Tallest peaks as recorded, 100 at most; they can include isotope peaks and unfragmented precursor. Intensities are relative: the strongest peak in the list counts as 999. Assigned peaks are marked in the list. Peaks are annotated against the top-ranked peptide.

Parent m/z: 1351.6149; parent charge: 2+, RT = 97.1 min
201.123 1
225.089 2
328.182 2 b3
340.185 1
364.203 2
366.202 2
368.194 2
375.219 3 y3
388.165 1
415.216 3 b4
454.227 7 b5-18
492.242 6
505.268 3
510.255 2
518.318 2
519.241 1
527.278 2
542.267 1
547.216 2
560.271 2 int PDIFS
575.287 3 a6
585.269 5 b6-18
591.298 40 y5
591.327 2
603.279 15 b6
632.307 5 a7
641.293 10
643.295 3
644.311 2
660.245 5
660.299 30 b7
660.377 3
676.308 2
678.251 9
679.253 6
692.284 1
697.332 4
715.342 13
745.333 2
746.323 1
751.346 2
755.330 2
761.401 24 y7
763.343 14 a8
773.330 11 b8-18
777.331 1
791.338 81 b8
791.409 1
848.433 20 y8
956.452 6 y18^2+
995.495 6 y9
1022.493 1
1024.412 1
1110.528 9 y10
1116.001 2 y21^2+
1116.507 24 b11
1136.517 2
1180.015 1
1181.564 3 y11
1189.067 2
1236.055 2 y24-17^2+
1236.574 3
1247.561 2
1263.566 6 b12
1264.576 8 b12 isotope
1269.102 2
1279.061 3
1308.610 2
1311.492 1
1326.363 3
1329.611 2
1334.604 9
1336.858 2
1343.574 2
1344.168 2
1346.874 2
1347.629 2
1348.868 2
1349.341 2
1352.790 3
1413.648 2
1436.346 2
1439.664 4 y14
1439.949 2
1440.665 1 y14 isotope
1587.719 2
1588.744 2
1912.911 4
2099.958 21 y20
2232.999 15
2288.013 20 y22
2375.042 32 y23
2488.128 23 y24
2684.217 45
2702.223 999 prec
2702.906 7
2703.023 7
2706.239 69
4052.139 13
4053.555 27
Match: DVLSGMGMPDIFSNGADFSGISEDLK (prob. 0.90)
Mass error: -3.7 ppm | Share of listed intensity explained: 81% | Cleavages seen: 16 of 25 | Order taken from the database: D1-V2, P9-I11, S13-G15, G20-I21, S22-E23, D24-K26

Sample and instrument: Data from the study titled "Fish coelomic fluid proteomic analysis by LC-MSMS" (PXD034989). The protein sample was treated with trypsin for digestion. Recorded on timsTOF Pro.